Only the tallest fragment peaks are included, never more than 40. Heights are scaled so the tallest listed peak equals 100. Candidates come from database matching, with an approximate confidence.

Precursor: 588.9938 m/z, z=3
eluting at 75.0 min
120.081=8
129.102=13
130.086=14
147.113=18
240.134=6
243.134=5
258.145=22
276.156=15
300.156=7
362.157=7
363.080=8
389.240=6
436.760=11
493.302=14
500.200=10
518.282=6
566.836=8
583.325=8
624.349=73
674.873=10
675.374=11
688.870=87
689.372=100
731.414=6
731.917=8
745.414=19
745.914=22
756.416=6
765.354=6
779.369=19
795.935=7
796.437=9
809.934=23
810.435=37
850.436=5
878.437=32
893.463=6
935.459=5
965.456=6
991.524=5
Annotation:
m/z 689.372: b11²⁺ M+1
m/z 688.870: b11²⁺
m/z 624.349: b10²⁺
m/z 810.435: b13²⁺ M+1
m/z 809.934: b13²⁺
m/z 745.914: b12²⁺ M+1
m/z 258.145: y2-H2O
m/z 745.414: b12²⁺
m/z 147.113: y1
m/z 276.156: y2
m/z 130.086: y1-NH3
m/z 493.302: b8²⁺
m/z 129.102: y1-H2O
m/z 436.760: b7²⁺
m/z 796.437: y13-H2O²⁺ M+1
m/z 120.081: immonium F
m/z 566.836: b9²⁺
m/z 795.935: y13-H2O²⁺
m/z 518.282: y4
m/z 389.240: y3
m/z 756.416: b6-NH3
m/z 893.463: y7
m/z 243.134: int(EI)
Candidate: RRPYTVVLFDEIEK
Confidence: almost certain
PTMs: none; Monoisotopic mass: 1763.9570 Da; Cleavages seen: 7 of 13

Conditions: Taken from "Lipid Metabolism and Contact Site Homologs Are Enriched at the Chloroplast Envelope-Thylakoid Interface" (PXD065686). Taxonomy: Lathyrus oleraceus. Sample details: material: chloroplast membrane fraction; extract: sucrose gradient membrane fraction, in-gel tryptic digest. Proteins were cut into peptides with trypsin. The instrument was Orbitrap Eclipse.